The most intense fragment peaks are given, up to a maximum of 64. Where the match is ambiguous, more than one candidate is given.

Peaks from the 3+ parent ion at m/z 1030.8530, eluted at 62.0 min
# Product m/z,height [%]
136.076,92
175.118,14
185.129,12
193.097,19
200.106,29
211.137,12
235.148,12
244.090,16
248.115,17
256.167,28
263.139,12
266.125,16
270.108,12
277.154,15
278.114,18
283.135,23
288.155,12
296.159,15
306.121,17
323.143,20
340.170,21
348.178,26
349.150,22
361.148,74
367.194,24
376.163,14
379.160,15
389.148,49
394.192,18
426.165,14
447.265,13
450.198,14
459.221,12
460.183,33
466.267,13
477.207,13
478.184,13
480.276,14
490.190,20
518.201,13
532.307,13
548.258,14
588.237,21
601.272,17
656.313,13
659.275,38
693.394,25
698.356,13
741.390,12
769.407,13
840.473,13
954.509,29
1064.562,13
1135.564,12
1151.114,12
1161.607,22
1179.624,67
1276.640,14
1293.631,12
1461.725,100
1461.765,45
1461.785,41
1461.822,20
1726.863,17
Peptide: EGGYAQALALYVQHGAPANPQNFNIYKR (prob. 90%)
Mods: none
Elemental formula: C140H208N40O40
Precursor error: -3.2 ppm
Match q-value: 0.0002
Source protein: Intraflagellar transport protein 172 homolog (Ift172, Q6VH22)
Position in protein: 1456-1483
Neutral mass: 3089.537 Da
Stretches of unproven order: E1-G3, Y4-L8, A9-A16, A18-N19, P20-Q21, N24-K27
Marked peaks:
- y1, 175.12
- y5, 693.39
- y6, 840.47
- y7, 954.51
- y9, 1179.62
- y12, 1461.77
- y20(2+), 1151.11
- b3, 244.09
- b17, 1726.86
- y10-NH3, 1276.64
- b4-H2O, 389.15
- b5-H2O, 460.18
- b6-H2O, 588.24
- b7-H2O, 659.28
- int. ALA, 256.17
- int. HGA, 266.13
- int. GGY, 278.11
- int. QHG, 323.14
- int. GGYA, 349.15
- int. NFN, 376.16
- int. PQNFN, 601.27
- immonium Y, 136.08

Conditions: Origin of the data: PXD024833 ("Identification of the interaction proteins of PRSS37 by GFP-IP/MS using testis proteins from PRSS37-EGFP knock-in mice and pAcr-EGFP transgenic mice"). Sample: Mus musculus. Conditions of this sample: material: testis; genotype: pAcr-EGFP transgenic; extract: anti-GFP immunoprecipitation. Protease used: trypsin. The instrument in this experiment was TripleTOF 5600.